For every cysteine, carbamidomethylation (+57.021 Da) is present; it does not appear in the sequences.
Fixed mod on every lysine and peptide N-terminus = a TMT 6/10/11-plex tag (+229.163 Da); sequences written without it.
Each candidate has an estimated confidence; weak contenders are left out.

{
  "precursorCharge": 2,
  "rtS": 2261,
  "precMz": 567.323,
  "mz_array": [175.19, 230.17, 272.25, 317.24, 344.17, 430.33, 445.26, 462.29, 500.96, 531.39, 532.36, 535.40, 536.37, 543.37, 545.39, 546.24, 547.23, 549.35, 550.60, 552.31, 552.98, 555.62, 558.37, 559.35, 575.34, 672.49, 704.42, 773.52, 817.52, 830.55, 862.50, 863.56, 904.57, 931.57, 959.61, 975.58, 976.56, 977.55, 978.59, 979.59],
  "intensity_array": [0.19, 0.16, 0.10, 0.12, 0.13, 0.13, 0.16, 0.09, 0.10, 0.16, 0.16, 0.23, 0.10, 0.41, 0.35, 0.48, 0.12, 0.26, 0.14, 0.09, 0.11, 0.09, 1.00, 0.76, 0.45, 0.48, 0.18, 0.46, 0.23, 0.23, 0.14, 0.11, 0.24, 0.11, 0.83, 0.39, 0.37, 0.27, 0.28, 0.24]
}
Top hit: SLEITGER [99%]
Elemental formula: C45[13C]4H85N12[15N]O17
Share of listed intensity explained: 46%
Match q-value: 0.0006
From protein: Zinc finger CCCH domain-containing protein 13 (ZC3H13, Q5T200)
Residues: 1240-1247
Observed mass: 1132.631 Da
Assignments: 558.37 [precursor-H2O^2+], 959.61 [b7], 672.49 [b4], 773.52 [b5], 575.34 [y5], 830.55 [b6], 817.52 [y7], 175.19 [y1], 704.42 [y6], 445.26 [y4-NH3], 531.39 [a3], 430.33 [b2], 344.17 [y3-NH3], 317.24 [b1], 931.57 [a7], 462.29 [y4]

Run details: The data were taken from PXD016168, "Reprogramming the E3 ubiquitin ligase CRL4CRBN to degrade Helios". Sampled organism(s): Homo sapiens. Experimental condition: run type: fraction series; strain: Jurkat; material: cells; health: T-cell acute lymphoblastic leukemia cell line; time: 4 hours; tmt channels: vehicle (DMSO) x3, ALV1 1 µM, ALV2 1 µM; fraction: 15. Proteins were digested with trypsin. Fragment spectra were generated by CID and measured on Orbitrap Fusion Lumos. Fragment masses are of low resolution, good to about 0.5 m/z.